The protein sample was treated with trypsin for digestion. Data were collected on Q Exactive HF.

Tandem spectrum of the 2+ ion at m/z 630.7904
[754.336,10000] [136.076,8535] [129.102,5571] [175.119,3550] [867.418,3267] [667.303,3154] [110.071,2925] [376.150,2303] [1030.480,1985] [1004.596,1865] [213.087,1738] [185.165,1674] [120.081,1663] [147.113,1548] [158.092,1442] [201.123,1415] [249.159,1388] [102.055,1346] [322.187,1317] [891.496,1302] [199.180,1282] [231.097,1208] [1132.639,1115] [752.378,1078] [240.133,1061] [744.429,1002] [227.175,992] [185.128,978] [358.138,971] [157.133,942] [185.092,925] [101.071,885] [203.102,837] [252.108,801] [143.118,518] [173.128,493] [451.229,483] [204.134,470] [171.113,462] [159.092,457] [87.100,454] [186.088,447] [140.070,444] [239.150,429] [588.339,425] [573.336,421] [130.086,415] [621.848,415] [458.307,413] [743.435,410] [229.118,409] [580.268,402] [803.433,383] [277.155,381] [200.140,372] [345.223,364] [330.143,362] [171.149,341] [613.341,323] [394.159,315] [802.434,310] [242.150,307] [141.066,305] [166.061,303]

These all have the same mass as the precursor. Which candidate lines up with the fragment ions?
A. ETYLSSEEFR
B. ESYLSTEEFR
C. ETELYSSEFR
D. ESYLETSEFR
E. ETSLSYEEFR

Answer: A
Counting the matched b and y ions gives 10 for A, 4 for B, 5 for C, 3 for D and 6 for E.

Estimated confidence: confident, 99%
Peak annotations: 754.336 -> y6 | 136.076 -> immonium Y | 175.119 -> y1 | 867.418 -> y7 | 667.303 -> y5 | 376.150 -> b3-18 | 1030.480 -> y8 | 213.087 -> b2-18 | 120.081 -> immonium F | 158.092 -> y1-17 | 201.123 -> int LS | 249.159 -> int YL-28 | 102.055 -> a1 | 322.187 -> y2 | 231.097 -> b2 | 203.102 -> a2 | 173.128 -> int LS-28 | 451.229 -> y3 | 580.268 -> y4 | 277.155 -> int YL | 394.159 -> b3